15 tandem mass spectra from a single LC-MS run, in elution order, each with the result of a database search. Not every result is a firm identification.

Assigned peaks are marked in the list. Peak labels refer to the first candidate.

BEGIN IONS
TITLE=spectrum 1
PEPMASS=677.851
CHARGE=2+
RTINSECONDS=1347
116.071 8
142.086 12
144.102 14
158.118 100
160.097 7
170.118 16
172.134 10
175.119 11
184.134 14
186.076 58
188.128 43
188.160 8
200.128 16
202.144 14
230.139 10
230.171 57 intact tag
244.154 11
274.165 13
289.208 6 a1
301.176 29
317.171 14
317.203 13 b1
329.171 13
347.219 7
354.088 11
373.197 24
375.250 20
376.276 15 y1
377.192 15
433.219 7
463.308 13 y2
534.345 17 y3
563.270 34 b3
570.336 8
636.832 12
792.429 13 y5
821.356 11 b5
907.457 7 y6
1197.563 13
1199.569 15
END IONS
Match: (tmt)-SMDEEASK(tmt)
Certainty: secure, 99%
Backbone bonds with an ion: 6 of 7

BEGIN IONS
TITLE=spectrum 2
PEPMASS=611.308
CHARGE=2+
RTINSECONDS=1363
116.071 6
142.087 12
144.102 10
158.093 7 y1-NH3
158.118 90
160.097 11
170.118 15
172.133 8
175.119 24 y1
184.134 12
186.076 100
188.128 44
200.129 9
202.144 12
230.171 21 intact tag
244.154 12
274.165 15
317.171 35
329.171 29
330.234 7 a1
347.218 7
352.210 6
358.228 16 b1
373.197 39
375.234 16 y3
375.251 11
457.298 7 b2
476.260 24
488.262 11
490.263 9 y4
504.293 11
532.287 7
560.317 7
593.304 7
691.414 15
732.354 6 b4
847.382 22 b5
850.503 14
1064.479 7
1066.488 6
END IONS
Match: (tmt)-QVC(cam)DDISR
Certainty: secure, 99%
Backbone bonds with an ion: 5 of 7

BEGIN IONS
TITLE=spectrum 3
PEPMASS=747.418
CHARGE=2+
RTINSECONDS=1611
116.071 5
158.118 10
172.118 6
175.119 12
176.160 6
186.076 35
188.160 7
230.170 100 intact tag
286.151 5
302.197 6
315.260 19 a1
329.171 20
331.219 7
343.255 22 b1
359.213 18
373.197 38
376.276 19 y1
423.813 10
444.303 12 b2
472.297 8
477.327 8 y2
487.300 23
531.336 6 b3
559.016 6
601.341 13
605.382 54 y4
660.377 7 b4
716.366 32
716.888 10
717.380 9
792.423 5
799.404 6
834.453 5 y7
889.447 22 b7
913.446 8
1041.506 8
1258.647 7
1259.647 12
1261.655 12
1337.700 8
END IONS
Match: (tmt)-ITSEGGDGATK(tmt)
Certainty: secure, 99%
Backbone bonds with an ion: 7 of 10

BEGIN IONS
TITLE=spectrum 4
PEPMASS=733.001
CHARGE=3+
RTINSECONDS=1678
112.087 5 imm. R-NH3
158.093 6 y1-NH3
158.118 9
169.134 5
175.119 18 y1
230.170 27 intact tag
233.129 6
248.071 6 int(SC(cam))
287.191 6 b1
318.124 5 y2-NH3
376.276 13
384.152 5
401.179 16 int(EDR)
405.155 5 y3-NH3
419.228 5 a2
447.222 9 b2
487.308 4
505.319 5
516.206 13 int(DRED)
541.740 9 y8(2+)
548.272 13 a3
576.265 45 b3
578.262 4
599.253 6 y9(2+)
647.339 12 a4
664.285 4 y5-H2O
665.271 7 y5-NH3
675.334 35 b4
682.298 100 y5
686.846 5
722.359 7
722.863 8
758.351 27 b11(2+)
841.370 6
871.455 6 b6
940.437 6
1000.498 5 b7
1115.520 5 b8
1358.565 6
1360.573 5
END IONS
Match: (tmt)-GC(cam)EVPVEDREDPYSC(cam)R
Certainty: secure, 99%
Backbone bonds with an ion: 9 of 15

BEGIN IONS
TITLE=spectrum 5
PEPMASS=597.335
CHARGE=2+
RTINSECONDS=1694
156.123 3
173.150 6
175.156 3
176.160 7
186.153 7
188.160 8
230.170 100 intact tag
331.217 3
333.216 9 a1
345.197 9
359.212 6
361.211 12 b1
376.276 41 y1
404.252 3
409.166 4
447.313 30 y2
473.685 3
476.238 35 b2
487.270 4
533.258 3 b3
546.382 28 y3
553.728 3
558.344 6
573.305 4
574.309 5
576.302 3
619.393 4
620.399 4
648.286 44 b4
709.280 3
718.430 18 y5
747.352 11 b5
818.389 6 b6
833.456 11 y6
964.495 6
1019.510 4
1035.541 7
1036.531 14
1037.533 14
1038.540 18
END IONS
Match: (tmt)-MDGDVAK(tmt)
Certainty: secure, 99%
Backbone bonds with an ion: 6 of 6

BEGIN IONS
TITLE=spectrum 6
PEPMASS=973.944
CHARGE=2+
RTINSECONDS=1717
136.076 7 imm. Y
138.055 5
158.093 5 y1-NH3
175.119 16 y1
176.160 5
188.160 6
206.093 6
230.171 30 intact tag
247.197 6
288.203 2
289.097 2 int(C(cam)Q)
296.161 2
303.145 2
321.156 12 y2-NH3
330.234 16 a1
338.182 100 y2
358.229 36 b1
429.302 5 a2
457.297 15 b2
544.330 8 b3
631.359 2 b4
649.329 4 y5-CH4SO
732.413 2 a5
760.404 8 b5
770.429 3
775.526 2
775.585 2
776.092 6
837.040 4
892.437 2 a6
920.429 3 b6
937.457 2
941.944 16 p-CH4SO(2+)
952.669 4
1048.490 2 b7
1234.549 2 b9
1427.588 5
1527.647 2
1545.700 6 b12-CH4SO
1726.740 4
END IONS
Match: (tmt)-QVSSEC(cam)QGEM(ox)LDYR
Certainty: secure, 99%
Backbone bonds with an ion: 10 of 13

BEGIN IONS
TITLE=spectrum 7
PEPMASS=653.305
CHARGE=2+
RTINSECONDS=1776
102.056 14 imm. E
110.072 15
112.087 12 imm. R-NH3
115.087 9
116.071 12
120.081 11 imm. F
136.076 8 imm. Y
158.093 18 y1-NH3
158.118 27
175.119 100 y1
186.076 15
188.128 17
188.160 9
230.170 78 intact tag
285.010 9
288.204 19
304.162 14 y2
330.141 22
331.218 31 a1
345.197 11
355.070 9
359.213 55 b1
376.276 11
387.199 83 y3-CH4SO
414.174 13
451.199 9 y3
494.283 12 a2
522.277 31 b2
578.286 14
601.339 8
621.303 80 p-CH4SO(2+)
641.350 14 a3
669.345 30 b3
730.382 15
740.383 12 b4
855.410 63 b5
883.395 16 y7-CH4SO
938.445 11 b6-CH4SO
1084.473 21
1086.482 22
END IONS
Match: (tmt)-EYFADM(ox)ER
Certainty: secure, 99%
Backbone bonds with an ion: 7 of 7

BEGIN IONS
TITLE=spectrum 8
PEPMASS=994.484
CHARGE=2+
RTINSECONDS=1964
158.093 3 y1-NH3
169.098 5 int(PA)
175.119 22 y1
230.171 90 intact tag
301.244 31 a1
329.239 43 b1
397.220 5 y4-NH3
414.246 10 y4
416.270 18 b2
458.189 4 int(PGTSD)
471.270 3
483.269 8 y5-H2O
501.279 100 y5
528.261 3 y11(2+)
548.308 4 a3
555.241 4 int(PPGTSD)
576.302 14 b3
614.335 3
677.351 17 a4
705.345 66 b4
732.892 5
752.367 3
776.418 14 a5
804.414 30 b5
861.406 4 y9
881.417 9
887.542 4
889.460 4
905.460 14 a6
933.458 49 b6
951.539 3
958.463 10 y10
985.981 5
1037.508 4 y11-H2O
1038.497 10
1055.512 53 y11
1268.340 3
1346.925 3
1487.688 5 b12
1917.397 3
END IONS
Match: (tmt)-VSC(cam)EVEPPGTSDSPAAR
Certainty: secure, 99%
Backbone bonds with an ion: 11 of 16

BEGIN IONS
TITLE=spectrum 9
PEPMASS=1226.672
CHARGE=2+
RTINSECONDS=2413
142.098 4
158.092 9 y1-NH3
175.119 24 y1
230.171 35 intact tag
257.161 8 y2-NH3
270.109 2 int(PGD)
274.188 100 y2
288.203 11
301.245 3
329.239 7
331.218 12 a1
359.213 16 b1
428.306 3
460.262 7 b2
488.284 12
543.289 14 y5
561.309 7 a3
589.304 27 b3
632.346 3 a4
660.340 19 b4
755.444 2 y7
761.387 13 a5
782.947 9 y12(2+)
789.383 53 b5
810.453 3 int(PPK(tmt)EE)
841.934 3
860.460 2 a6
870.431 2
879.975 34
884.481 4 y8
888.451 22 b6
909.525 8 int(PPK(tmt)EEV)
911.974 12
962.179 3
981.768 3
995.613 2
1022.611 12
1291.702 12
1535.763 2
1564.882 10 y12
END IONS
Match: (tmt)-ETEAEVPPK(tmt)EEVIPGDVR
Certainty: secure, 99%
Backbone bonds with an ion: 11 of 17

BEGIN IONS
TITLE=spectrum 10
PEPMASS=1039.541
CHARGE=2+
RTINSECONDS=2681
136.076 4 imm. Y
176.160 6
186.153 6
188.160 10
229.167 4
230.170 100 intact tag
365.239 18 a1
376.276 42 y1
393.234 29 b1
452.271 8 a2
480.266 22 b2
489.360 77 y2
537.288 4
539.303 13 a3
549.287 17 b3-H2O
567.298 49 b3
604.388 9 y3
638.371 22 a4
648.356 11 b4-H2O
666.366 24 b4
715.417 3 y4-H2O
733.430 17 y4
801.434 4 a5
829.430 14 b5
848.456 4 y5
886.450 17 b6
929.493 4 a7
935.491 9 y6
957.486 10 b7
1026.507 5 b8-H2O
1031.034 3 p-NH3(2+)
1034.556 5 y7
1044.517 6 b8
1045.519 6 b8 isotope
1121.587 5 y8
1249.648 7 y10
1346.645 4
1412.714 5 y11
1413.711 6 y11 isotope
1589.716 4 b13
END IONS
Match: (tmt)-YSSVYGASVSDEDLK(tmt)
Certainty: secure, 99%
Backbone bonds with an ion: 14 of 14

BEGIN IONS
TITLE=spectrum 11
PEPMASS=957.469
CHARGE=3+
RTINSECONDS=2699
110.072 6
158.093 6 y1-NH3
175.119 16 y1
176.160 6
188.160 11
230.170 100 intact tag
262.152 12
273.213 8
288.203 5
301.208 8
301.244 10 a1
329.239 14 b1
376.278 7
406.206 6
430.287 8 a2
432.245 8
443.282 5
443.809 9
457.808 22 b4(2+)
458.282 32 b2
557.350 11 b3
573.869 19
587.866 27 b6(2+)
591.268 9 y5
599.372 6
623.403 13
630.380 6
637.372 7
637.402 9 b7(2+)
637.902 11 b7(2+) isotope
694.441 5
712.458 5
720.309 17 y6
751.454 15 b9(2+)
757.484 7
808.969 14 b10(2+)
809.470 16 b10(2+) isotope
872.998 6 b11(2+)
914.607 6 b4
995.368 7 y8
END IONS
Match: (tmt)-VEVK(tmt)PYVLDDQMC(cam)DEC(cam)QGAR
Certainty: secure, 99%
Backbone bonds with an ion: 13 of 19

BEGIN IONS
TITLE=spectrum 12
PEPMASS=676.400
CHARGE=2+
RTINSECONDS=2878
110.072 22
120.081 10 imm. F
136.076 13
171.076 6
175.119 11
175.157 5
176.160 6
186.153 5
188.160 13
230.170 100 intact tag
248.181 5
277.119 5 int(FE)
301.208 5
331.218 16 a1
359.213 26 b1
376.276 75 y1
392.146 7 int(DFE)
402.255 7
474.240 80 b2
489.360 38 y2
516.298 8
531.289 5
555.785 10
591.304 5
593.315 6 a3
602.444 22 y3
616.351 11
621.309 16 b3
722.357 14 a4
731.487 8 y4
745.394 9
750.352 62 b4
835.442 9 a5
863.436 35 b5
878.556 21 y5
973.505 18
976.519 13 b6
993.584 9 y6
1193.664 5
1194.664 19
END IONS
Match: (tmt)-EDFEILK(tmt)
Certainty: uncertain, 50%
Could also be: (tmt)-EDFEIIK(tmt), uncertain, 50%
These differ only by I and L, which have the same mass.

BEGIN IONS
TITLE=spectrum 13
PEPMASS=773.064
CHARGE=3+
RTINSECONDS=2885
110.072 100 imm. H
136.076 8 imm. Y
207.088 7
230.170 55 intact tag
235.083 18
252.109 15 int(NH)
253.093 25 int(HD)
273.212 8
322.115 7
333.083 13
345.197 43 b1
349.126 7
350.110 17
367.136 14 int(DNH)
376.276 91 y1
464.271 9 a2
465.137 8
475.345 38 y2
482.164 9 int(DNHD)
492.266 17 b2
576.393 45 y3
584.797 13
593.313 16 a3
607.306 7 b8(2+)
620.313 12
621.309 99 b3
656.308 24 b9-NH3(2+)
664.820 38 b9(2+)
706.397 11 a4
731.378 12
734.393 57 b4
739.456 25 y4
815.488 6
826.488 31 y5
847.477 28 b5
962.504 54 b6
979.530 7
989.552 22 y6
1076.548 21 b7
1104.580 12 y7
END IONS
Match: (tmt)-DFEIIDNHDYSYTVK(tmt)
Certainty: secure, 99%
Backbone bonds with an ion: 14 of 14

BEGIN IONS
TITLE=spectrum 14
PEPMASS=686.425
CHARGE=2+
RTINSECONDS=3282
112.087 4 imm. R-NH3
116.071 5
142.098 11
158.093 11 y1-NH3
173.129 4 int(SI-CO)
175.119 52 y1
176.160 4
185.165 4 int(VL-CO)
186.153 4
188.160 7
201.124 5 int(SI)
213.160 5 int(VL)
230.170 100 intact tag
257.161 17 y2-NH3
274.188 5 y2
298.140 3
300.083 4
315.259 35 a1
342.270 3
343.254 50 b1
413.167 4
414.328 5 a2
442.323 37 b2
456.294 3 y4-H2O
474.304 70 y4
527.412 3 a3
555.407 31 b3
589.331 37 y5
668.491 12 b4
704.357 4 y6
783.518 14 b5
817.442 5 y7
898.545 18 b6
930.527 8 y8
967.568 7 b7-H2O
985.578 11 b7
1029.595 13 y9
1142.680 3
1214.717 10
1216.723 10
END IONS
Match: (tmt)-IVLIDDSIVR
Certainty: secure, 99%
Backbone bonds with an ion: 9 of 9

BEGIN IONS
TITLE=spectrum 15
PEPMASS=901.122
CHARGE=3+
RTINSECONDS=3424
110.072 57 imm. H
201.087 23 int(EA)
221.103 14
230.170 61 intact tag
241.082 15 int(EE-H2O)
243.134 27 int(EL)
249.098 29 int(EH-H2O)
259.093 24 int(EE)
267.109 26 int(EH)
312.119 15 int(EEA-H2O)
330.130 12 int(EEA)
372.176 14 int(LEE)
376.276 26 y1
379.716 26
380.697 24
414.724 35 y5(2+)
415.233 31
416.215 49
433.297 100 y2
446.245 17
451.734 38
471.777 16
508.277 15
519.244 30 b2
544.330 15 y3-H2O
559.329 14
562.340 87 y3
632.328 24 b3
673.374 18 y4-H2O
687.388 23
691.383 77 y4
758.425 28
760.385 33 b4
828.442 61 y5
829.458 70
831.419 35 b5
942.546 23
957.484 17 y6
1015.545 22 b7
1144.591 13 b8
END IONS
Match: (tmt)-C(cam)ELQAALEEAEASLEHEEGK(tmt)
Certainty: uncertain, 50%
Could also be: (tmt)-C(cam)EIQAALEEAEASLEHEEGK(tmt), uncertain, 50%
These differ only by I and L, which have the same mass.

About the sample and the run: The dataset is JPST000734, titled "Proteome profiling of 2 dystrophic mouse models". The biological material was derived from Mus musculus. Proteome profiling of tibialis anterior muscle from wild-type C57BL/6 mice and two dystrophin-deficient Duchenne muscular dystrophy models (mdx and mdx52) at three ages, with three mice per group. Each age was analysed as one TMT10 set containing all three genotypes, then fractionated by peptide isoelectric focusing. Sample details: strain: C57BL/6 background; material: tibialis anterior muscle; health: mixed: healthy and Duchenne muscular dystrophy models; multiplexed genotypes: wild type, mdx, mdx52 (3 mice each); fraction: IEF fraction 24. Proteins were proteolysed with trypsin. Which instrument and fragmentation? Q Exactive and HCD.